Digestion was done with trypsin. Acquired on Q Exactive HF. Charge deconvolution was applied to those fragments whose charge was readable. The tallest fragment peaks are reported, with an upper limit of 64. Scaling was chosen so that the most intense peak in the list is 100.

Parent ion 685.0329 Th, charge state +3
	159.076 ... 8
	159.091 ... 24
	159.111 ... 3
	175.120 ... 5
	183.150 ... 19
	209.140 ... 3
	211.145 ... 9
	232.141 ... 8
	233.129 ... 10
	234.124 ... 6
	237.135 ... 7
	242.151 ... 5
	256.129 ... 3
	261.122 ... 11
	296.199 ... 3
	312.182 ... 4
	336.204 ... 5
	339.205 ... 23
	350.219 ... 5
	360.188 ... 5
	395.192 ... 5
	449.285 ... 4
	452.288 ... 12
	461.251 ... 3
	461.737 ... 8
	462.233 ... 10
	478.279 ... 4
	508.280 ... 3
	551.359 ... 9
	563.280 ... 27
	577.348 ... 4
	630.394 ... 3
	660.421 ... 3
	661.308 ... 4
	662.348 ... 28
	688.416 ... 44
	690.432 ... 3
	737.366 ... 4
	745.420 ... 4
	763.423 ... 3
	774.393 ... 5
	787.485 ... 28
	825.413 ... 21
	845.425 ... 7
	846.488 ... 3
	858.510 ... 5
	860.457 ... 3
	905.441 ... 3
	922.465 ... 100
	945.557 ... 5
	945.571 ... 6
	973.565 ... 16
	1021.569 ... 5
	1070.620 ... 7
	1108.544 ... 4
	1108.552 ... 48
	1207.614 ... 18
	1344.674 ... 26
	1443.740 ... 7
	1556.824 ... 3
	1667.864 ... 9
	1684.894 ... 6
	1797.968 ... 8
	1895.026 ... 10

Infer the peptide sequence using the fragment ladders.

Neutral mass 2052.077 Da (precursor m/z 685.0329, 3+).

The y series goes from the C-terminus, and its starting value is water plus a proton (19.018):
y1 175.120: +156.102 = R
y2 232.141: +57.021 = G
y4 462.233: +230.092 = possibly E + T, or M + V (order not shown)
y5 563.280: +101.047 = T
y6 662.348: +99.068 = V
y7 825.413: +163.065 = Y
y8 922.465: +97.052 = P
y9 1108.544: +186.079 = W
y10 1207.614: +99.070 = V
y11 1344.674: +137.060 = H
y12 1443.740: +99.066 = V
y13 1556.824: +113.084 = L/I
y14 1684.894: +128.070 = Q
y15 1797.968: +113.074 = L/I
y16 1895.026: +97.058 = P
Delta mass, final y ion to intact peptide (MH+): 158.06 = possibly A + S, or G + T (order not shown)

b series, reading in from the N-terminus, initial value a proton (1.007):
b2 159.076: +158.069 = possibly A + S, or G + T (order not shown)
b3 256.129: +97.053 = P
b 846.488: +590.359 = residues not identified by this step
b 945.557: +99.069 = V

The steps fix {158.069}PLQLVHVWPYVT{230.092}GR, where a mass stands for residues that they leave open. Read L as L or I.

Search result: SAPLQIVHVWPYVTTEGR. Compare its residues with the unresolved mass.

158.069 = SA (calculated 158.069)
230.092 = TE (calculated 230.090)
Whole peptide: calculated 2052.079 Da, measured 2052.077.

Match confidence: 99%
Peak assignments: y1 175.120, y2 232.141, y4 462.233, y5 563.280, y6 662.348, y7 825.413, y8 922.465, y8++ 461.737, y9 1108.544, y10 1207.614, y11 1344.674, y12 1443.740, y13 1556.824, y14 1684.894, y15 1797.968, y16 1895.026, b2 159.076, b3 256.129, b8 846.488, b9 945.557, y8-NH3 905.441, y14-NH3 1667.864, internal PL-CO 183.150, internal VH-CO 209.140, internal PL 211.145, internal PY-CO 233.129, internal VH 237.135, internal LQ 242.151, internal PY 261.122, internal VHV 336.204, internal PLQ 339.205, internal IVH 350.219, internal IVHV 449.285, internal PLQI 452.288, internal QIVH 478.279, internal PLQIV 551.359, internal PLQIVH 688.416, immonium W 159.091